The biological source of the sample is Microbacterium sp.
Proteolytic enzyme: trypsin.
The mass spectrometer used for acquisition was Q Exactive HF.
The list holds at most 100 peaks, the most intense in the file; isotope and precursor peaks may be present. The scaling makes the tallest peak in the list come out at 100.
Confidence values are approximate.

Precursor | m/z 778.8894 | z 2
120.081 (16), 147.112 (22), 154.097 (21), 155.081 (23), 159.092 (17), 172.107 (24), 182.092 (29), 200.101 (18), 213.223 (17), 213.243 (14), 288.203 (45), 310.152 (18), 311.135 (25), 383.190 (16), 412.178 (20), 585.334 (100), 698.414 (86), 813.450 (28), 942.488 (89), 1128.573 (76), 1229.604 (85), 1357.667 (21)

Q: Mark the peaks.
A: 288.203 [y2]; 585.334 [y5]; 698.414 [y6]; 813.450 [y7]; 942.488 [y8]; 1128.573 [y9]; 1229.604 [y10]; 1357.667 [y11]; 200.101 [b2]; 182.092 [b2-H2O]; 310.152 [b3-H2O]; 311.135 [b3-NH3]; 412.178 [b4-NH3]; 172.107 [a2]; 159.092 [imm W]

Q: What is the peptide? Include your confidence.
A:
1) QAQTWEDLPAEIR (very high, 99%)

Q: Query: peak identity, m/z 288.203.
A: m/z 288.203 is identified as y2, representing the last 2 residues (IR), charge 1+.